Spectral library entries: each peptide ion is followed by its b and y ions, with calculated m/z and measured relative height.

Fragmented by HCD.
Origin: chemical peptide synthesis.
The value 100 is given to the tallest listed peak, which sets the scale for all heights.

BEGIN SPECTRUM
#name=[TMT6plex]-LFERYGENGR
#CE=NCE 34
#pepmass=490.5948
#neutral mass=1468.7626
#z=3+
mass, Relative intensity [%], ion
175.12, 44, y1
232.14, 11, y2
266.63, 3, y5²⁺
343.25, 50, b1
346.18, 66, y3
348.16, 13, y6²⁺
388.24, 71, b4²⁺
426.21, 80, y7²⁺
469.77, 7, b5²⁺
475.23, 23, y4
498.28, 15, b6²⁺
532.25, 100, y5
562.80, 60, b7²⁺
564.27, 40, y9²⁺
619.37, 48, b3
619.82, 28, b8²⁺
648.33, 65, b9²⁺
695.31, 66, y6
END SPECTRUM

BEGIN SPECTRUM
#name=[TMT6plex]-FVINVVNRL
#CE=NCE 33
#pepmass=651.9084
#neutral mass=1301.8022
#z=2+
mass, Relative intensity [%], ion
132.10, 2, y1
288.20, 9, y2
377.24, 95, b1
402.25, 14, y3
476.31, 69, b2
501.31, 11, y4
586.36, 100, b8²⁺
589.39, 37, b3
600.38, 8, y5
703.43, 62, b4
714.43, 41, y6
802.50, 63, b5
827.51, 49, y7
901.57, 41, b6
926.58, 59, y8
1015.61, 9, b7
END SPECTRUM

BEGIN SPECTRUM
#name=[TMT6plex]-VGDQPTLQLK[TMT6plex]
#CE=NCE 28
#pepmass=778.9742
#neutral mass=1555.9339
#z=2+
mass, Relative intensity [%], ion
329.24, 21, b1
376.28, 18, y1
386.26, 3, b2
464.81, 2, y6²⁺
489.36, 12, y2
501.29, 100, b3
617.42, 11, y3
629.35, 25, b4
726.40, 1, b5
730.50, 3, y4
827.45, 3, b6
831.55, 4, y5
928.60, 28, y6
940.53, 6, b7
1056.66, 46, y7
1068.59, 7, b8
1171.69, 2, y8
1181.67, 7, b9
1228.71, 15, y9
END SPECTRUM

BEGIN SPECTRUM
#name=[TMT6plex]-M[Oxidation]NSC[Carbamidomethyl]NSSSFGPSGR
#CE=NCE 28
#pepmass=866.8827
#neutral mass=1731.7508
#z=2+
mass, Relative intensity [%], ion
175.12, 63, y1
232.14, 29, y2
377.21, 100, b1
416.23, 56, y4
473.25, 97, y5
491.25, 46, b2
578.28, 30, b3
620.32, 47, y6
707.35, 29, y7
738.31, 24, b4
794.38, 38, y8
852.35, 71, b5
881.41, 41, y9
939.39, 22, b6
995.45, 20, y10
1026.42, 25, b7
1113.45, 23, b8
1155.48, 25, y11
1242.52, 38, y12
1260.52, 33, b9
1317.54, 22, b10
1356.56, 42, y13
END SPECTRUM

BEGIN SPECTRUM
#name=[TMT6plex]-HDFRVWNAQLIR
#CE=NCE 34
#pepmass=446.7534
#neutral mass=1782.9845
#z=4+
mass, Relative intensity [%], ion
175.12, 73, y1
184.12, 19, b1²⁺
201.15, 1, y3²⁺
241.63, 6, b2²⁺
262.48, 3, b4³⁺
288.20, 56, y2
295.50, 1, b5³⁺
315.17, 1, b3²⁺
357.53, 8, b6³⁺
367.23, 22, b1
393.22, 53, b4²⁺
395.54, 8, b7³⁺
401.29, 93, y3
442.75, 19, b5²⁺
482.26, 80, b2
529.35, 36, y4
535.79, 23, b6²⁺
578.34, 2, y9²⁺
592.81, 100, b7²⁺
600.38, 10, y5
628.33, 28, b8²⁺
629.32, 11, b3
651.88, 2, y10²⁺
692.36, 7, b9²⁺
714.43, 1, y6
884.49, 1, b5
END SPECTRUM